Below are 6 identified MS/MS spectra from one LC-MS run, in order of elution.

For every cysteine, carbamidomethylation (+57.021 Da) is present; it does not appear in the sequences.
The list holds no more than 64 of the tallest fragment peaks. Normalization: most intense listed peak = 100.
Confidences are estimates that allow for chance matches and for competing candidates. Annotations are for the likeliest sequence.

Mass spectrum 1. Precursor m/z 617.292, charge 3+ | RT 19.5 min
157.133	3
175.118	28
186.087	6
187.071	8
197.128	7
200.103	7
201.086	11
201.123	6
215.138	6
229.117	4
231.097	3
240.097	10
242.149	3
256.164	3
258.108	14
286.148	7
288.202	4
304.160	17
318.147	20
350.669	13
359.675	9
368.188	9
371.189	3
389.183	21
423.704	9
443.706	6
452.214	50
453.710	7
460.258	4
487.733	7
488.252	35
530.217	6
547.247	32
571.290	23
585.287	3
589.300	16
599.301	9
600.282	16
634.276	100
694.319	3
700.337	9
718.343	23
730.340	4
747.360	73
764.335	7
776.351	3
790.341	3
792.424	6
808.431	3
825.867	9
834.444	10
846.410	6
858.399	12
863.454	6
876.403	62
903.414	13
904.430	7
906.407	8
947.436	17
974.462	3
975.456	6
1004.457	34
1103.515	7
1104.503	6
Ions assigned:
| m/z | ion |
|---|---|
| 634.276 | y5 |
| 747.360 | y6 |
| 876.403 | y7 |
| 452.214 | b8 2+ |
| 488.252 | b4 |
| 1004.457 | y9 |
| 547.247 | y4 |
| 175.118 | y1 |
| 718.343 | b6 |
| 571.290 | b5-H2O |
| 389.183 | b3 |
| 318.147 | b2 |
| 304.160 | y2 |
| 947.436 | y8 |
| 589.300 | b5 |
| 600.282 | b11-NH3 2+ |
| 258.108 | internal EQ |
| 903.414 | b8 |
| 350.669 | b6-H2O 2+ |
| 858.399 | y7-H2O |
| 201.086 | internal AE |
| 240.097 | internal EQ-H2O |
| 700.337 | b6-H2O |
| 423.704 | b7 2+ |
| 359.675 | b6 2+ |
| 286.148 | y2-H2O |
| 487.733 | b9 2+ |
| 846.410 | b7 |
| 530.217 | y4-NH3 |
| 443.706 | b8-NH3 2+ |
| 201.123 | internal VT |
| 186.087 | internal QG |
| 460.258 | a4 |
| 730.340 | y6-NH3 |
| 371.189 | internal GAEL |
| 974.462 | b9 |
| 231.097 | internal TE |
Possible sequences: {"(ac)-M(ox)KAVTEQGAELSNEER": "very high"}
Matched intensity: 82%
Source protein: 14-3-3 protein theta (YWHAQ, P27348)
Observed mass: 1848.854 Da

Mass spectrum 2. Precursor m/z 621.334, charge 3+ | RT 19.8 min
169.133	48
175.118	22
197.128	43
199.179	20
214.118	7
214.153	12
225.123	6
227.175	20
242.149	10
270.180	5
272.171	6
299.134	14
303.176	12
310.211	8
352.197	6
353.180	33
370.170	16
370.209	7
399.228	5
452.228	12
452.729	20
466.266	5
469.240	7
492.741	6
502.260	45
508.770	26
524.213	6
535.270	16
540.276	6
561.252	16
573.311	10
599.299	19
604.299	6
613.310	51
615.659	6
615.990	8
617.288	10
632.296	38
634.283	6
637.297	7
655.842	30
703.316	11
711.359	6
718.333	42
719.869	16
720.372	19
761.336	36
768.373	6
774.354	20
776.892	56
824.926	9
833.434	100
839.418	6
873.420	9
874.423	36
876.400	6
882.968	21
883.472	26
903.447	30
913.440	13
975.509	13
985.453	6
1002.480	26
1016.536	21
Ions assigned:
| m/z | ion |
|---|---|
| 833.434 | y14 2+ |
| 776.892 | y13 2+ |
| 169.133 | a2 |
| 197.128 | b2 |
| 655.842 | y11 2+ |
| 883.472 | y15 2+ M+1 |
| 175.118 | y1 |
| 882.968 | y15 2+ |
| 599.299 | y10 2+ |
| 720.372 | y12 2+ M+1 |
| 535.270 | y9 2+ |
| 719.869 | y12 2+ |
| 913.440 | y8 |
| 824.926 | y14-NH3 2+ |
| 615.990 | prec-NH3 3+ M+1 |
| 310.211 | b3 |
| 370.209 | internal QLQ |
| 711.359 | y12-NH3 2+ |
| 615.659 | prec-NH3 3+ |
| 768.373 | y13-NH3 2+ |
Possible sequences: {"PVLNQLQRPPQETGER": "very high"}
Matched intensity: 40%
Source protein: Probable JmjC domain-containing histone demethylation protein 2C (JMJD1C, Q15652)
Observed mass: 1860.980 Da

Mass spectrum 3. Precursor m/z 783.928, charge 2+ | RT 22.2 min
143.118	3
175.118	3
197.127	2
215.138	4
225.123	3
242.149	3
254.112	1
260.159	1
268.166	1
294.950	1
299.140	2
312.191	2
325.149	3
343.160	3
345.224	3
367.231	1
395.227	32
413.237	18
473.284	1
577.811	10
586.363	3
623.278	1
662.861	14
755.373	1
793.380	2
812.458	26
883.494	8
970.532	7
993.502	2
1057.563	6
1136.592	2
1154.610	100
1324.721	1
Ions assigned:
| m/z | ion |
|---|---|
| 1154.610 | y11 |
| 395.227 | b3-H2O |
| 812.458 | y7 |
| 413.237 | b3 |
| 662.861 | y12 2+ |
| 577.811 | y11 2+ |
| 883.494 | y8 |
| 970.532 | y9 |
| 1057.563 | y10 |
| 215.138 | a2 |
| 143.118 | imm. K(ac) |
| 175.118 | y1 |
| 345.224 | y3 |
| 586.363 | y5 |
| 242.149 | internal LQ |
| 343.160 | internal PSSA |
| 225.123 | b2-H2O |
| 1136.592 | y11-H2O |
| 268.166 | internal K(ac)P |
| 473.284 | y4 |
| 1324.721 | y12 |
Possible sequences: {"EIK(ac)PSSAPELQAVR": "high", "(ac)-EIKPSSAPELQAVR": "very low"}
Matched intensity: 92%
Source protein: Coatomer subunit epsilon (COPE, O14579)
Observed mass: 1565.841 Da

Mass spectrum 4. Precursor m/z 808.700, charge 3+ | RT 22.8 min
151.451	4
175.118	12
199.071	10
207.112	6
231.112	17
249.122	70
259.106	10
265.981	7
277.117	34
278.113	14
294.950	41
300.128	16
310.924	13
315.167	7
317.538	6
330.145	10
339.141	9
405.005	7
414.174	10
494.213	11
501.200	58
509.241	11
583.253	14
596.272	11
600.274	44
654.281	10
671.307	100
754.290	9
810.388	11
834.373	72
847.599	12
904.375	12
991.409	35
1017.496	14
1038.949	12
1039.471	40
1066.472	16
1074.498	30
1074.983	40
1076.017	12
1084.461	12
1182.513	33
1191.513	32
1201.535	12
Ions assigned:
| m/z | ion |
|---|---|
| 671.307 | y7 |
| 834.373 | y8 |
| 249.122 | a2 |
| 501.200 | y5 |
| 600.274 | y6 |
| 277.117 | b2 |
| 1182.513 | b11-H2O |
| 1074.498 | y20 2+ |
| 300.128 | y3 |
| 278.113 | internal YN |
| 583.253 | y6-NH3 |
| 330.145 | b3-H2O |
| 414.174 | y4 |
| 259.106 | b2-H2O |
| 654.281 | y7-NH3 |
| 339.141 | internal SNH |
Possible sequences: {"EFASENTNHAVYNLYAVSNHSG": "high"}
Matched intensity: 55%
Source protein: Ubiquitin carboxyl-terminal hydrolase 2 (USP2, O75604)
Observed mass: 2423.078 Da

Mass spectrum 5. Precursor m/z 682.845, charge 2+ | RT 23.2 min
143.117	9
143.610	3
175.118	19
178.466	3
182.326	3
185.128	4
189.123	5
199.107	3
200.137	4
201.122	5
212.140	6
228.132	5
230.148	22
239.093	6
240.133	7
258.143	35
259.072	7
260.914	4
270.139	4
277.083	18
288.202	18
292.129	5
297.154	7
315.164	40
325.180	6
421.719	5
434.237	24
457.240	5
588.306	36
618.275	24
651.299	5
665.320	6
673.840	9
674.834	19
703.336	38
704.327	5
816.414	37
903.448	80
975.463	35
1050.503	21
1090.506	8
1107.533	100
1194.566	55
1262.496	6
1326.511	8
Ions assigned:
| m/z | ion |
|---|---|
| 1107.533 | y10 |
| 903.448 | y8 |
| 1194.566 | y11 |
| 315.164 | b3 |
| 703.336 | y6 |
| 816.414 | y7 |
| 588.306 | y5 |
| 258.143 | b2 |
| 230.148 | a2 |
| 175.118 | y1 |
| 288.202 | y2 |
| 143.117 | a1 |
| 673.840 | prec-H2O 2+ |
| 1090.506 | y10-NH3 |
| 240.133 | b2-H2O |
| 297.154 | b3-H2O |
| 201.122 | internal SL |
| 292.129 | internal SGF |
| 457.240 | y4-NH3 |
Possible sequences: {"(ac)-KSGFSLDNGELR": "very high"}
Matched intensity: 69%
Source protein: NSFL1 cofactor p47 (NSFL1C, Q9UNZ2)
Observed mass: 1363.675 Da

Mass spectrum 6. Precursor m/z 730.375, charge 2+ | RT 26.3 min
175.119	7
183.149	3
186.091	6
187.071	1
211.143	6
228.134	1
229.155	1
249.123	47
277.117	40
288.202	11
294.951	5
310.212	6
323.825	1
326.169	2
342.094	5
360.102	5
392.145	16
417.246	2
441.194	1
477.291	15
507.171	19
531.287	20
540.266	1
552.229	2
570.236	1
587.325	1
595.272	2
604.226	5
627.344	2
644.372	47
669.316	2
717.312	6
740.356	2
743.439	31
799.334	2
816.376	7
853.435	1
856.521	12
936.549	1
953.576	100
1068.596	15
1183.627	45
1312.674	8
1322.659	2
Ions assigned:
| m/z | ion |
|---|---|
| 953.576 | y8 |
| 249.123 | a2 |
| 644.372 | y5 |
| 1183.627 | y10 |
| 277.117 | b2 |
| 743.439 | y6 |
| 531.287 | y4 |
| 507.171 | b4 |
| 392.145 | b3 |
| 1068.596 | y9 |
| 477.291 | y8 2+ |
| 856.521 | y7 |
| 288.202 | y2 |
| 1312.674 | y11 |
| 816.376 | b7 |
| 175.119 | y1 |
| 211.143 | internal PL |
| 310.212 | internal PLV |
| 717.312 | b6 |
| 342.094 | internal EDD-H2O |
| 360.102 | internal EDD |
| 604.226 | b5 |
| 183.149 | internal PL-CO |
| 326.169 | internal DPL |
| 417.246 | y3 |
| 627.344 | y5-NH3 |
| 936.549 | y8-NH3 |
| 441.194 | internal DDPL |
| 228.134 | internal LN |
Possible sequences: {"FEDDPLVLNEIR": "very high"}
Matched intensity: 94%
Source protein: 17S U2 SnRNP complex component HTATSF1 (HTATSF1, O43719)
Observed mass: 1458.735 Da

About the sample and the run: The sample material stems from Homo sapiens. Protein amino groups acetylated, ubiquitin removed by USP2 catalytic core, freed lysine amines chemically tagged; ubiquitinated peptides isolated by COFRADIC fractionation; LC-MS/MS on Q Exactive. Sample details: run type: fraction series; strain: Jurkat; material: cell lysate; extract: ubiquitinated peptides (COFRADIC enrichment); method: Q Exactive. Acquired with HCD fragmentation.